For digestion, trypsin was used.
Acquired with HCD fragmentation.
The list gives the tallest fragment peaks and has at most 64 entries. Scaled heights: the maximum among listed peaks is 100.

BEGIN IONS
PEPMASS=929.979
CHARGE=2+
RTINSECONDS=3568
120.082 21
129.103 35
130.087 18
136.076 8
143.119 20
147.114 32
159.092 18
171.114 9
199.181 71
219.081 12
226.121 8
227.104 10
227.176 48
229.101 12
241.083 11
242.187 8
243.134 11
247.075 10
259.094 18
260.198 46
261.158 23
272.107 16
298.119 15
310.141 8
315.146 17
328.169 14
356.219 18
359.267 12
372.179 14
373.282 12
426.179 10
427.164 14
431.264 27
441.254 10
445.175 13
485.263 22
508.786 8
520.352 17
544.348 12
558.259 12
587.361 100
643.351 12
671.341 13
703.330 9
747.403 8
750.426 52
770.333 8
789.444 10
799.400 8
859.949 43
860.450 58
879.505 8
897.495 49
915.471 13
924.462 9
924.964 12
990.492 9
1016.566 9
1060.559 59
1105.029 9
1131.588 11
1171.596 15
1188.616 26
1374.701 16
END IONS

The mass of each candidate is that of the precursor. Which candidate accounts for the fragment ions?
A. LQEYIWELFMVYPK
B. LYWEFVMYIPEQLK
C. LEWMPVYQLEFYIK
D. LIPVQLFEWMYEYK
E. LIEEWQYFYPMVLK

Option E, LIEEWQYFYPMVLK. Matched fragment ions of the b and y series: 2 for A, 2 for B, 3 for C, 2 for D and 14 for E.

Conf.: almost certain
Interpreted peaks:
120.08 → imm(F)
129.10 → y1-H2O
130.09 → y1-NH3
136.08 → imm(Y)
147.11 → y1
159.09 → imm(W)
199.18 → a2
227.18 → b2
229.10 → int PM
241.08 → int EE-H2O
242.19 → y2-H2O
243.13 → int IE
259.09 → int EE
260.20 → y2
315.15 → int WQ
328.17 → int PMV
356.22 → b3
359.27 → y3
372.18 → int IEE
427.16 → int EEW-H2O
441.25 → int PMVL
445.18 → int EEW
485.26 → b4
558.26 → int IEEW
587.36 → y5
643.35 → a5
671.34 → b5
750.43 → y6
799.40 → b6
897.50 → y7
1060.56 → y8
1171.60 → y9-NH3
1188.62 → y9
1374.70 → y10